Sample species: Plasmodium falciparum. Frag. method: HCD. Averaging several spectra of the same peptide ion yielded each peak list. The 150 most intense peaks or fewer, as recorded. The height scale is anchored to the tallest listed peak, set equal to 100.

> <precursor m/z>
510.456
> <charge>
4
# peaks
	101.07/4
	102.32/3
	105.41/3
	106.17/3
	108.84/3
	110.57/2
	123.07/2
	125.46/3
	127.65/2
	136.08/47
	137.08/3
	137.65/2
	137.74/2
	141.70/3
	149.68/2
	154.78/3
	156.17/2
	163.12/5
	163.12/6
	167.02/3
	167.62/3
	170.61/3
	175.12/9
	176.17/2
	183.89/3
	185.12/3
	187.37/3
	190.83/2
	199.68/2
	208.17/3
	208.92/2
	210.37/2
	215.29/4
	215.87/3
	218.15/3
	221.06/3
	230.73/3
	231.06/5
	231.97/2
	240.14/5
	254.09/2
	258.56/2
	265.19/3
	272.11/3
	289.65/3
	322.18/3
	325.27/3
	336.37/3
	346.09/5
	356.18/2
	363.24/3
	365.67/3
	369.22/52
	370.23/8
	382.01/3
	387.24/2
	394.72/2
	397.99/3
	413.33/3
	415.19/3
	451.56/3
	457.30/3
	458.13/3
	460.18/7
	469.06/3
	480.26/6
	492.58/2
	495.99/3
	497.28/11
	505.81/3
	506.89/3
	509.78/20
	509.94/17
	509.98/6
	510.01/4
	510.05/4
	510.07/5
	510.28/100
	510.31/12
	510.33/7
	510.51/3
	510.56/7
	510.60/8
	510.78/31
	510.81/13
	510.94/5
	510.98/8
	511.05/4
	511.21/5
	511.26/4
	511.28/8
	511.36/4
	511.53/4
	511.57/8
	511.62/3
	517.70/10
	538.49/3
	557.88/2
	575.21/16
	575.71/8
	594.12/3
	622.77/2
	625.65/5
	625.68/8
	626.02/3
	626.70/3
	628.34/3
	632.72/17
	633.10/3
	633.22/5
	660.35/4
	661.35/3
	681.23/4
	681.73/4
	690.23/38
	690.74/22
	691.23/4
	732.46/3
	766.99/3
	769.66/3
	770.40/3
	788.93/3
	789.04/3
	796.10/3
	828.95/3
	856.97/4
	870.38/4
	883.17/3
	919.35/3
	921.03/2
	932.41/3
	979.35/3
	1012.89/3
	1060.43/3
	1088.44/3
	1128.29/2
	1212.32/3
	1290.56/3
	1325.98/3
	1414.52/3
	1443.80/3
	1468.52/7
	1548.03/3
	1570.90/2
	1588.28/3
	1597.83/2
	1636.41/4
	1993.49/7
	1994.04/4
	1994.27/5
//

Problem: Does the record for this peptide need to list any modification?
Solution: Yes. Mods: an iTRAQ 4-plex tag on the N-terminus.

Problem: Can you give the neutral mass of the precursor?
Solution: It comes to 2037.795 Da, via (m/z − 1.00728) × 4.

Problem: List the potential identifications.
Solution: {"(+144.10)-HYEDDDDDDDYQPPR": "99%"}

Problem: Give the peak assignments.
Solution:
mz,ion
369.22,y3+
136.08,imm. Y
690.23,b10++
690.74,b10++ isotope
632.72,b9++
575.21,b8++
497.28,y4+
517.70,b7++
175.12,y1+
575.71,b8++ isotope
370.23,y3+ isotope
460.18,b6++
480.26,y4-NH3+
633.22,b9++ isotope
346.09,internal-DDD
231.06,internal-DD
101.07,imm. Q
691.23,b10++ 2nd isotope
681.73,b10-H2O++ isotope
660.35,y5+
681.23,b10-H2O++
661.35,y5+ isotope
185.12,y3++
137.08,imm. Y isotope
919.35,b6+